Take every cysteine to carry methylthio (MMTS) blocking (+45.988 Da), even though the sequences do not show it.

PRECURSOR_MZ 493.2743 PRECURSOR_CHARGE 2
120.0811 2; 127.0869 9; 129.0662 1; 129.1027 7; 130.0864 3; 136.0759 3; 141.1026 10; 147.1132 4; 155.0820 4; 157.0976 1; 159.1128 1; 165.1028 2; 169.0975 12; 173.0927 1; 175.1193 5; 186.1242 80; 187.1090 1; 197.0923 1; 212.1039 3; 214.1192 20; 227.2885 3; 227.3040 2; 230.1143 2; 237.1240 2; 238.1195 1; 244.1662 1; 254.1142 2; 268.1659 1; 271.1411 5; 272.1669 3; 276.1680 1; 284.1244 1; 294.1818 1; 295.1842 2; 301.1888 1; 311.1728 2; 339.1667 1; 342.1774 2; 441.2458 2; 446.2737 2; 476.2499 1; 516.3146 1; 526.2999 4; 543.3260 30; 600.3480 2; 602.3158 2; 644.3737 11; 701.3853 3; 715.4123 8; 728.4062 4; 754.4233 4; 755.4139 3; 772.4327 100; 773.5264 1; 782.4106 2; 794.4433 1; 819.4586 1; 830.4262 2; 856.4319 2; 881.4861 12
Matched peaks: 175.1193 -> y1 | 276.1680 -> y2 | 446.2737 -> y4 | 543.3260 -> y5 | 272.1669 -> y5^2 | 644.3737 -> y6 | 715.4123 -> y7 | 772.4327 -> y8 | 214.1192 -> b2 | 271.1411 -> b3 | 342.1774 -> b4 | 526.2999 -> y5-NH3 | 754.4233 -> y8-H2O | 755.4139 -> y8-NH3 | 197.0923 -> b2-NH3 | 254.1142 -> b3-NH3 | 186.1242 -> a2 | 127.0869 -> internal PG-CO | 129.0662 -> internal GA | 129.1027 -> internal VG-CO | 155.0820 -> internal PG | 157.0976 -> internal VG | 173.0927 -> internal AT | 212.1039 -> internal GAT-H2O | 230.1143 -> internal GAT | 268.1659 -> internal PGL
First choice: NVGATPGLTR, very strong
Modified residues: none | Elemental formula: C41H72N14O14 | Explained intensity: 77% | Observed mass: 984.534 Da

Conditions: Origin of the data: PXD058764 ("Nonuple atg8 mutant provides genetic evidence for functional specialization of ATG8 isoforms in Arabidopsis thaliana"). Sample: Arabidopsis thaliana. Sample conditions: strain: Col-0; material: seedlings, 7-day-old; extract: streptavidin pull-down of biotinylated proteins, on-bead trypsin digest. Enzymatic digestion was performed using trypsin. Acquisition: HCD on Orbitrap Exploris 480.